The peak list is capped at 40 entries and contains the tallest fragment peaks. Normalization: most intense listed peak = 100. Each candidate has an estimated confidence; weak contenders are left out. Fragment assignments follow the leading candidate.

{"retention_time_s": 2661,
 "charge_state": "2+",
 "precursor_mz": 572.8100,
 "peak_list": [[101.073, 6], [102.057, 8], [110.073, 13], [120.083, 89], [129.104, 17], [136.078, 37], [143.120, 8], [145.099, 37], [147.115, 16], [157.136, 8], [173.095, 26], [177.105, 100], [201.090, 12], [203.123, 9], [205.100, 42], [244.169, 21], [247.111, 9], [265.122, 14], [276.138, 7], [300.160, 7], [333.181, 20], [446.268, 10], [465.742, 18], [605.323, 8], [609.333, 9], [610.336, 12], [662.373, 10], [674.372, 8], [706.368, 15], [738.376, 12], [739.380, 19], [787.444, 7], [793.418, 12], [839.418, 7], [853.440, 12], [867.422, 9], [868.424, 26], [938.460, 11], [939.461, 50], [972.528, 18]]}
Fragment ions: 129.104 = y1-H2O, 145.099 = a2, 147.115 = y1, 173.095 = b2, 244.169 = y2, 787.444 = y6, 972.528 = y9
Interpretation: TAGGAIW[Oxidation]LDPK
Estimated confidence: 40%
Precursor neutral mass: 1143.605 Da

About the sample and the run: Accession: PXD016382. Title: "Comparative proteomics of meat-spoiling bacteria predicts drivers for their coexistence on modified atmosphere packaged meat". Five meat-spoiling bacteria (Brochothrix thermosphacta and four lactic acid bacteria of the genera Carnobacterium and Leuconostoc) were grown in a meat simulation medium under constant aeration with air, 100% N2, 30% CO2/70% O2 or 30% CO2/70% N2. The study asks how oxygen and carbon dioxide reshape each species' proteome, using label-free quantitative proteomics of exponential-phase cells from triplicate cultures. Sample conditions: material: bacterial cells; medium: meat simulation medium; time: exponential growth phase. Enzyme used for proteolysis: trypsin. Recorded with HCD fragmentation (instrument: Q Exactive HF-X).